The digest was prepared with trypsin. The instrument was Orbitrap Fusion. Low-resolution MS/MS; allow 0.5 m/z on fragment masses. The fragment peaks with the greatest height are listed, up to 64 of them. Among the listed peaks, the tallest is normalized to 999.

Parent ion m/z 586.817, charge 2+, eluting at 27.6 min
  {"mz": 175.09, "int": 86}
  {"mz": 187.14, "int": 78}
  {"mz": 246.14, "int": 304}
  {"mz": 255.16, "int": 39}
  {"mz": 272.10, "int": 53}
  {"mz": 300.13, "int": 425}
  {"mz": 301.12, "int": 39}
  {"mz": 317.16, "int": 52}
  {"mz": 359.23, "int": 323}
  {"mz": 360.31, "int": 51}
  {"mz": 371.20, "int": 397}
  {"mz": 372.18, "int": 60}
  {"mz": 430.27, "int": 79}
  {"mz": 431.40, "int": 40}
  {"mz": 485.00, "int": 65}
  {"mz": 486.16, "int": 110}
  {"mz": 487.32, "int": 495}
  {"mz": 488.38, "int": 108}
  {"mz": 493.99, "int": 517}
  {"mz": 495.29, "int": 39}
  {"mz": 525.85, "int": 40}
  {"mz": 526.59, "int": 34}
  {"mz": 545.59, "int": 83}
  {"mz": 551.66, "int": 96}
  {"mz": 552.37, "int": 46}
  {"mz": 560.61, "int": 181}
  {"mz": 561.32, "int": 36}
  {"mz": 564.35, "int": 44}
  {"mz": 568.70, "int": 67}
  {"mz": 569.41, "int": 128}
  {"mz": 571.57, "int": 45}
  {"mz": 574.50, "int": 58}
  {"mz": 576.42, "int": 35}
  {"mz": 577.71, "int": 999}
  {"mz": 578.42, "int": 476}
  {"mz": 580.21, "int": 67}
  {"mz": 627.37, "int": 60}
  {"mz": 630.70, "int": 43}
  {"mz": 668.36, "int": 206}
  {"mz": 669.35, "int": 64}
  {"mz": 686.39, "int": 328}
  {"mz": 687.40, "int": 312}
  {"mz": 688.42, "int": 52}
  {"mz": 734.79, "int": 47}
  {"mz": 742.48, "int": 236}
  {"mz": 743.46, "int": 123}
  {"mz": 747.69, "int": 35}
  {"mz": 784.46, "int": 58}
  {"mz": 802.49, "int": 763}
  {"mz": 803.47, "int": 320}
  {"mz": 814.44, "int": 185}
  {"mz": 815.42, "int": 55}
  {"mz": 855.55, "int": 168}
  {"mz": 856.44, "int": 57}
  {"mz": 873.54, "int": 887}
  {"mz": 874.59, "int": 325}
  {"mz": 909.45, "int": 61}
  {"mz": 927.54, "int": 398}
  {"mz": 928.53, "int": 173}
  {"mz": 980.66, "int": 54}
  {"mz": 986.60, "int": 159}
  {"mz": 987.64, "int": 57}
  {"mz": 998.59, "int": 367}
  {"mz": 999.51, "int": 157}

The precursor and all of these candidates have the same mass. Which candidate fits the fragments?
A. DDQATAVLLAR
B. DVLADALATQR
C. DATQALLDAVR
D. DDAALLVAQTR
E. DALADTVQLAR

Choose E, DALADTVQLAR.

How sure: very strong
Marked peaks: 175.09 (y1+), 187.14 (b2+), 246.14 (y2+), 272.10 (a3+), 300.13 (b3+), 359.23 (y3+), 360.31 (y3+ M+1), 371.20 (b4+), 372.18 (b4+ M+1), 486.16 (b5+), 487.32 (y4+), 488.38 (y4+ M+1), 493.99 (y9++), 569.41 (y5-NH3+), 577.71 (prec-H2O++), 668.36 (b7-H2O+), 686.39 (b7+), 687.40 (y6+), 688.42 (y6+ M+1), 784.46 (y7-H2O+), 802.49 (y7+), 803.47 (y7+ M+1), 814.44 (b8+), 815.42 (b8+ M+1), 855.55 (y8-H2O+), 873.54 (y8+), 874.59 (y8+ M+1), 909.45 (b9-H2O+), 927.54 (b9+), 928.53 (b9+ M+1), 980.66 (b10-H2O+), 986.60 (y9+), 987.64 (y9+ M+1), 998.59 (b10+), 999.51 (b10+ M+1)